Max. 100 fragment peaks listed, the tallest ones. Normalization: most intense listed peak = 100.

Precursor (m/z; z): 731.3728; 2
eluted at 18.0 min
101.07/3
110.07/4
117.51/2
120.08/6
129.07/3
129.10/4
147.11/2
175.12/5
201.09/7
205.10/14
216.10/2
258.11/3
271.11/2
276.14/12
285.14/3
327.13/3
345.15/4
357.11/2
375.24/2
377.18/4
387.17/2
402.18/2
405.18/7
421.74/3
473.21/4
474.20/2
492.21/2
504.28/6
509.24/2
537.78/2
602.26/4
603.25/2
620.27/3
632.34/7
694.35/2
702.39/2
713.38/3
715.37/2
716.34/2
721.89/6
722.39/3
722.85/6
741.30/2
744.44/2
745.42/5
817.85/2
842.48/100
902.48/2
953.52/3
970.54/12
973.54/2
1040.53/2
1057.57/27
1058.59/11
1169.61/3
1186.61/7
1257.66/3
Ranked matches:
  FGAESQPLQETVR 0.99
Precursor mass error: +3.5 ppm | Protein: PD-(D/E)XK nuclease family transposase (DEACI_2145, A0A8S0X265) | Protein positions: 297-309 | Protein's organism: Acididesulfobacillus acetoxydans
Peak identities: y1 +R at 175.12 | y3 +TV at 375.24 | y4 +E at 504.28 | y5 +Q at 632.34 | y6 +L at 745.42 | y7 +P at 842.48 | y7^2+ at 421.74 | y8 +Q at 970.54 | y9 +S at 1057.57 | y10 +E at 1186.61 | b2 +FG at 205.10 | b3 +A at 276.14 | b4 +E at 405.18 | b5 +S at 492.21 | b6 +Q at 620.27 | y9-NH3 at 1040.53 | b4-H2O at 387.17 | b5-H2O at 474.20 | b6-H2O at 602.26 | a4 at 377.18 | internal GA at 129.07 | internal AE at 201.09 | internal SQ at 216.10 | internal QE at 258.11 | internal ESQ-H2O at 327.13 | internal ESQ at 345.15 | imm Q at 101.07 | imm F at 120.08

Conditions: The sample was sourced from Acididesulfobacillus acetoxydans. Sample details: strain: DSM 29876; material: cells; medium: anoxic basal medium with glycerol and yeast extract; time: mid-exponential phase; treatment: nitrate as electron acceptor (20 mM nitrate). The proteins had been digested by trypsin. Data were collected with HCD fragmentation on Orbitrap Exploris 480.